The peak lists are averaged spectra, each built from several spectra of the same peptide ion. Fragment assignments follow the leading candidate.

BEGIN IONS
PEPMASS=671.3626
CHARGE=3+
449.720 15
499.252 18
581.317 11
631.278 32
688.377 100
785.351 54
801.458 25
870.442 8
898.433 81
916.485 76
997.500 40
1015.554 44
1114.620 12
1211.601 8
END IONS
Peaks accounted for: 688.377 [y6]; 801.458 [y7 +L]; 916.485 [y8 +D]; 1015.554 [y9 +V]; 1114.620 [y10 +V]; 631.278 [b5]; 785.351 [b7 +PG]; 898.433 [b8 +I]; 449.720 [b8^2]; 997.500 [b9 +V]; 499.252 [b9^2]; 1211.601 [b11 +VD]; 870.442 [a8]; 581.317 [int PGIVVD]
Assignment: KN[+0.9840]C[+57.0215]NLPGIVVDLPTLTEK (low, 45%); or KNC[+57.0215]N[+0.9840]LPGIVVDLPTLTEK (low, 40%)
These differ only in where the modification sits.

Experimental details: Species: Zea mays. Fragmented by CID.